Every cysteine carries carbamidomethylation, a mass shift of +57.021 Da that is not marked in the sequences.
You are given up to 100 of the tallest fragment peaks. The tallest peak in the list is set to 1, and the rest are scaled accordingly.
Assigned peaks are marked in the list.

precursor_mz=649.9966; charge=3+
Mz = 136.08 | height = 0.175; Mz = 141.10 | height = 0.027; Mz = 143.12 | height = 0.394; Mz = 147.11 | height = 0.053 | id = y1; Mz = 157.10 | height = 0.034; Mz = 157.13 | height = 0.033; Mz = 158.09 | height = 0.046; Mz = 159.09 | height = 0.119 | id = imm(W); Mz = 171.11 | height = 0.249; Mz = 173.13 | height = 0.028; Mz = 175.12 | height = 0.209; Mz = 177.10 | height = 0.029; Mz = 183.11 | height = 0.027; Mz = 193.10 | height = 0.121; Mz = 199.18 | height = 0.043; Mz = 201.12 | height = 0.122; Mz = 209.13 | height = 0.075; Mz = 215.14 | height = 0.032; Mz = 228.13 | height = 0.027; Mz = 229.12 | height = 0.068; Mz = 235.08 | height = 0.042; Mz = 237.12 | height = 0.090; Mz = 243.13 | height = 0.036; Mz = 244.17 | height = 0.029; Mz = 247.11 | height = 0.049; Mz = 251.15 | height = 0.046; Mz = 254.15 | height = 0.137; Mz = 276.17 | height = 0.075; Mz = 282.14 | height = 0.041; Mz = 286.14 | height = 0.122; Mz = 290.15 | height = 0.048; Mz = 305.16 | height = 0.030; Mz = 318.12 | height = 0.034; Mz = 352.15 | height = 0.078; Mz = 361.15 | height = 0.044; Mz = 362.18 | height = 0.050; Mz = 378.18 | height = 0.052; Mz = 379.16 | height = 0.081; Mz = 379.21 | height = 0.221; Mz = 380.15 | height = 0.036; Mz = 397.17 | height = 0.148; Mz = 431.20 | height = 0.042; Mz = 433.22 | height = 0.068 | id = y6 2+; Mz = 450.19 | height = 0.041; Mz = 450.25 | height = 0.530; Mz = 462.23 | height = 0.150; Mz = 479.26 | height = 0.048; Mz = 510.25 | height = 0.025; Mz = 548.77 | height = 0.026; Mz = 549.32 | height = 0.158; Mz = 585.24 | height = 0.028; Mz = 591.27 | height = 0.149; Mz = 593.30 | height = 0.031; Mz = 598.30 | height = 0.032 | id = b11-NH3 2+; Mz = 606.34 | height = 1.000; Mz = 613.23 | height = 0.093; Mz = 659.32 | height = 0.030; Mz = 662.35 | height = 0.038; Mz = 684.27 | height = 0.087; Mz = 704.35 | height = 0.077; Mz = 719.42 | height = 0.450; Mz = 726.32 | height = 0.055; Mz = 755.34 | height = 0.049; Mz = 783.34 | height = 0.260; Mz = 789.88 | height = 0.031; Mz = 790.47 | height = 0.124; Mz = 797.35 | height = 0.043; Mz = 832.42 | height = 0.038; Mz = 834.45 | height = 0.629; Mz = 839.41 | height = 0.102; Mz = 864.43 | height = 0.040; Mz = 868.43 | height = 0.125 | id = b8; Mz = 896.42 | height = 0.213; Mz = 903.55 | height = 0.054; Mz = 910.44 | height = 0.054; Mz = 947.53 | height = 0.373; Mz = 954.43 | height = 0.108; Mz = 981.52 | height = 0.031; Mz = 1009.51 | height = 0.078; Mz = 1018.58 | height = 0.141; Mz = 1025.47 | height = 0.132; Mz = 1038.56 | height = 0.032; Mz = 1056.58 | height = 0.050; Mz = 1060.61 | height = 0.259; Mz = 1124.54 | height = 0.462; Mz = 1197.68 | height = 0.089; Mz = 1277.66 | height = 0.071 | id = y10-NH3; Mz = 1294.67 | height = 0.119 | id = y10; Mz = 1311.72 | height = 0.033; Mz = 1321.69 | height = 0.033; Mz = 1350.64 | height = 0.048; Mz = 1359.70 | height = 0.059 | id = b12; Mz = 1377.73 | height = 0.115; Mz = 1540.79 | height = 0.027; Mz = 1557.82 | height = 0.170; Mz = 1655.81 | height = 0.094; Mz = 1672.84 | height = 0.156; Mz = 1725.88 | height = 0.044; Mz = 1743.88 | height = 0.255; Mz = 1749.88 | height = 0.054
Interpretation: VLDNPDLTSKEFQQWK
Confidence: tentative
Runners-up: n/a

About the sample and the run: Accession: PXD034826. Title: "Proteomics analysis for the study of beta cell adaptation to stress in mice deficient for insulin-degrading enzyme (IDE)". This one is from Mus musculus. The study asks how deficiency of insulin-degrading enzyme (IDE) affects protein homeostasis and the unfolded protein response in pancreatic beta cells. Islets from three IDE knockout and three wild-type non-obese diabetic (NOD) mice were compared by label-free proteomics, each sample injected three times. The sample: strain: NOD; material: pancreatic islets. The peptides result from digestion with trypsin. Recorded on timsTOF. These are deconvoluted peaks, so an ion of higher charge, the precursor included, can appear at its 1+ m/z.